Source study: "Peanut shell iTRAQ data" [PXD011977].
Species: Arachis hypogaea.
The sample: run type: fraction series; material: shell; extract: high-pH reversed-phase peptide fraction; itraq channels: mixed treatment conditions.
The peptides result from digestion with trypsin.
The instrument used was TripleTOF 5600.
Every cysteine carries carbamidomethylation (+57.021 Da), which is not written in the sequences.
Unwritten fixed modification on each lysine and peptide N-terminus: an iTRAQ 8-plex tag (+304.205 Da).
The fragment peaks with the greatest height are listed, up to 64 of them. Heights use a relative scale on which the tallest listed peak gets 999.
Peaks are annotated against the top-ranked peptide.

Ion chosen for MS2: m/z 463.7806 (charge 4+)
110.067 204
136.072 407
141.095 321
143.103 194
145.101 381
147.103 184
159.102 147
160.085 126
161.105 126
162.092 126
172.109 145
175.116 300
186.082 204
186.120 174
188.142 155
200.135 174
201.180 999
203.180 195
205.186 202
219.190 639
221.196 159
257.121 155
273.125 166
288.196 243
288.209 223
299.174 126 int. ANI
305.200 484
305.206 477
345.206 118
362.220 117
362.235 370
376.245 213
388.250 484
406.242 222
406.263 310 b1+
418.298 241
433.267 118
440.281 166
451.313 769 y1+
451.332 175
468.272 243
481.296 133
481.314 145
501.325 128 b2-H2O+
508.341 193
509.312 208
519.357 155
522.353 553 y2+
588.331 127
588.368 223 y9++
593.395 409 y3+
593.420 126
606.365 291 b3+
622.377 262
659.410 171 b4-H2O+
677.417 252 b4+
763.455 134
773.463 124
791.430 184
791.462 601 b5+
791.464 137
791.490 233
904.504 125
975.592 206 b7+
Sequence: TISANIAANVAAK - 0.99
Modifications: only the fixed ones
Molecular formula: C67[13C]14H142N22[15N]2O24
Calculated mass: 1851.1039 Da
Error: -5.7 ppm
Explained intensity: 25%
Bonds covered: 8 of 12
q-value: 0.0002
Observed mass: 1851.093 Da
Stretches of unproven order: I2-S3, I6-A7, A8-V10